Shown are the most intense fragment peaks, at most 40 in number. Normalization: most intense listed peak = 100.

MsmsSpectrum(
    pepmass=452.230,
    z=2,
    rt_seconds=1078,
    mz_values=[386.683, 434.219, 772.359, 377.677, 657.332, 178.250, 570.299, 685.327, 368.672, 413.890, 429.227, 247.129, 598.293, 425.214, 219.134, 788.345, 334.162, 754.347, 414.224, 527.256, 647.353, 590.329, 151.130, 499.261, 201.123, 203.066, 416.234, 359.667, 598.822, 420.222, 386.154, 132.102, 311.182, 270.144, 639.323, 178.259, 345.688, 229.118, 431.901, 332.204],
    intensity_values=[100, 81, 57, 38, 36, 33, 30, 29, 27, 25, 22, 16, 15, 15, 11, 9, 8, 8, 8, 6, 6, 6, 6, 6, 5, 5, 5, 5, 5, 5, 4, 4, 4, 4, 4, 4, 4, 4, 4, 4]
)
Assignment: GPRSTASDL - firm, 99%
Modifications: none
Calculated mass: 902.4458 Da
Matched intensity: 48%
Backbone bonds with an ion: 5 of 8
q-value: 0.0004
Organism: Homo sapiens
Order taken from the database: G1-R3, S4-T5
Peaks accounted for:
- 386.683: b8^2
- 772.359: b8
- 377.677: b8-H2O^2
- 657.332: b7
- 570.299: b6
- 247.129: y2
- 334.162: y3
- 754.347: b8-H2O
- 499.261: b5
- 203.066: int(SD)
- 132.102: y1
- 311.182: b3
- 639.323: b7-H2O
- 229.118: y2-H2O

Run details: The sample was obtained from Homo sapiens. The sample: strain: JY cell line. Take into account that no protease digestion was applied to these peptides. The method of fragmentation was CID.